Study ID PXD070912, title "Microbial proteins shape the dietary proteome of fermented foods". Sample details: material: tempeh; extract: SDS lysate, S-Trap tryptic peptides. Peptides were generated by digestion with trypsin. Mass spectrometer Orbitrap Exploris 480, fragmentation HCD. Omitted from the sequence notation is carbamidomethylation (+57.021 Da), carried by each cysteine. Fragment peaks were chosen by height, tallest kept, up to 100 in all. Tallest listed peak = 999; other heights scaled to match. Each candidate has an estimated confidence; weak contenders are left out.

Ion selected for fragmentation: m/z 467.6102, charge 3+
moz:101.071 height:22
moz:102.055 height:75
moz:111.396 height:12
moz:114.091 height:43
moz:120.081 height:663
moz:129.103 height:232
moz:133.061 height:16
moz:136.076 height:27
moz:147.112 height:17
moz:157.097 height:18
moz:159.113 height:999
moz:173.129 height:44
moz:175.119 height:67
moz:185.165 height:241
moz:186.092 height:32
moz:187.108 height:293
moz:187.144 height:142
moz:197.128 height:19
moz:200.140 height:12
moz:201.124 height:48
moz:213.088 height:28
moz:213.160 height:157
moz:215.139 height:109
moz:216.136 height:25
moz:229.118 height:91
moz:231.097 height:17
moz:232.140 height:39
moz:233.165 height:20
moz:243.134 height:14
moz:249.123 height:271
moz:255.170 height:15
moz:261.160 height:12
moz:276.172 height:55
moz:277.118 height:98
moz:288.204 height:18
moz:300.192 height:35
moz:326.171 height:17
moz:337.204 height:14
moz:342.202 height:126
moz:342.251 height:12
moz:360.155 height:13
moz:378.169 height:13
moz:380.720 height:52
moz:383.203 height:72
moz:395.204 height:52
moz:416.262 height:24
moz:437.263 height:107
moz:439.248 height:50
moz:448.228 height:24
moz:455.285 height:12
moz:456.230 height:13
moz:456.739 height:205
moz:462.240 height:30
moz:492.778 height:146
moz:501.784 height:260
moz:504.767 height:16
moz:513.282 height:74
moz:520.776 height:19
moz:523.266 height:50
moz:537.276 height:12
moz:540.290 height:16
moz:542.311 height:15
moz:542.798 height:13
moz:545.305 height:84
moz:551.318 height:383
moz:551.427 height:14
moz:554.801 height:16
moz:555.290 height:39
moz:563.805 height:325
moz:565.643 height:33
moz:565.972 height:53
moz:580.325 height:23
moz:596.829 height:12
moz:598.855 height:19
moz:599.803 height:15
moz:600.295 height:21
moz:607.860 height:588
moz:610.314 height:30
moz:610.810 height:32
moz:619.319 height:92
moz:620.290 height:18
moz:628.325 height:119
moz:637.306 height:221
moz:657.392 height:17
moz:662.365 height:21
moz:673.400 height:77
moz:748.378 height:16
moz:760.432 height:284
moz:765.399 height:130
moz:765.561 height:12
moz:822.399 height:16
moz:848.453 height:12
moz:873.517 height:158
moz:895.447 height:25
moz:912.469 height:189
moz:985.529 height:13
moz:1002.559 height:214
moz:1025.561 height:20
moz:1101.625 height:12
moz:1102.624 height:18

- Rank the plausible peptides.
  SVIVEISKEQIR
Assignment confidence: 99%
Alternative assignments: none in contention

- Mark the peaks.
  101.071 immonium Q
102.055 immonium E
159.113 a2
173.129 internal IS-CO
175.119 y1
185.165 internal VI-CO
187.108 b2
201.124 internal IS
213.160 internal VI
215.139 internal EI-CO
216.136 internal SK
229.118 internal VE
243.134 internal EI
288.204 y2
300.192 b3
337.204 y5²⁺
342.202 internal IVE
380.720 y6²⁺
416.262 y3
437.263 y7²⁺
455.285 internal IVEI
492.778 y8-H2O²⁺
501.784 y8²⁺
542.311 y9-H2O²⁺
545.305 y4
551.318 y9²⁺
598.855 y10-H2O²⁺
607.860 y10²⁺
657.392 y11²⁺
673.400 y5
760.432 y6
873.517 y7
985.529 y8-NH3
1002.559 y8
1101.625 y9

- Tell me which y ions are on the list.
  y1, y2, y3, y4, y5, y6, y7, y8, y9, y10 and y11.

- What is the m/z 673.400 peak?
  At m/z 673.400 the ion is y5, which denotes the last 5 residues (KEQIR), charge 1+.

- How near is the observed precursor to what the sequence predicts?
  m/z calculated: 467.6084. Resulting error: +3.8 ppm.